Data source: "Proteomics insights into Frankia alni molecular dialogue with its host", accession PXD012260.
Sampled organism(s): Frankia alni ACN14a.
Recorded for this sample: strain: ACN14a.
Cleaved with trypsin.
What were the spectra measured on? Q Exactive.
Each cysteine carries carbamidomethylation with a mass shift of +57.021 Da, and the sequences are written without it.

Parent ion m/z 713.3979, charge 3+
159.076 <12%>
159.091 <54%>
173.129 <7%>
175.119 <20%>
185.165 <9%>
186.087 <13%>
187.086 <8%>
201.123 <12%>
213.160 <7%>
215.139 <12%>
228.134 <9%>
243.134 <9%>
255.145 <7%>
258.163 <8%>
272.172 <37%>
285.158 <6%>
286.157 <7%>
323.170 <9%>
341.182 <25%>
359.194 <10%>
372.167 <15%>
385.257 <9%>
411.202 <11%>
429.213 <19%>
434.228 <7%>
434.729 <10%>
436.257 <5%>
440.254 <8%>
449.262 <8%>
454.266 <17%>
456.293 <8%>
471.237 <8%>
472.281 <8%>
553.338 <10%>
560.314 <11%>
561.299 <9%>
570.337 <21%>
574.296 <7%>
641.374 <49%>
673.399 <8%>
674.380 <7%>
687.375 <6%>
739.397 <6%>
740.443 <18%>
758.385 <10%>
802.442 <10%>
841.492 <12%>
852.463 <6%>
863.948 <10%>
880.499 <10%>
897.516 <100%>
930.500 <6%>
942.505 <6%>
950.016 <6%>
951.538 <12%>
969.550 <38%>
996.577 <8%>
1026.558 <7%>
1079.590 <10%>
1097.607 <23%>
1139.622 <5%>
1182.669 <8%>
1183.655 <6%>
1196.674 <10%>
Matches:
1. SALSLVWGQVQAGTVANAIPR | 0.99
Modifications: none; Error: +3.5 ppm; Bond coverage: 14 of 20; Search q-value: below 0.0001; From protein: Peptidase (FRAAL1204, Q0RRF3); Location: 241-261; Organism: Frankia alni; Precursor neutral mass: 2137.172 Da; Order not shown by the fragments: S1-A2, L3-S4, V6-Q9, A12-G13
Peak annotations: 159.091 = imm W; 641.374 = y6; 969.550 = y10; 272.172 = y2; 341.182 = b4-H2O; 1097.607 = y11; 570.337 = y5; 175.119 = y1; 740.443 = y7; 454.266 = b5-H2O; 372.167 = int WGQ; 186.087 = int GQ; 159.076 = b2; 841.492 = y8; 201.123 = int LS; 951.538 = y10-H2O; 359.194 = b4; 880.499 = y9-H2O; 1196.674 = y12; 553.338 = b6-H2O; 1079.590 = y11-H2O; 228.134 = int QV; 385.257 = y3; 185.165 = int LV-CO; 472.281 = b5; 471.237 = int VWGQ; 456.293 = y4; 213.160 = int LV; 173.129 = int LS-CO; 255.145 = y2-NH3; 286.157 = int VW; 942.505 = b9; 285.158 = int GQV
Likely co-fragmented peptide: LQETDRLVALAQELGSLGAR (3+, m/z 714.06): 560.314 = y6; 673.399 = y7; 802.442 = y8; 930.500 = y9; 1026.558 = b9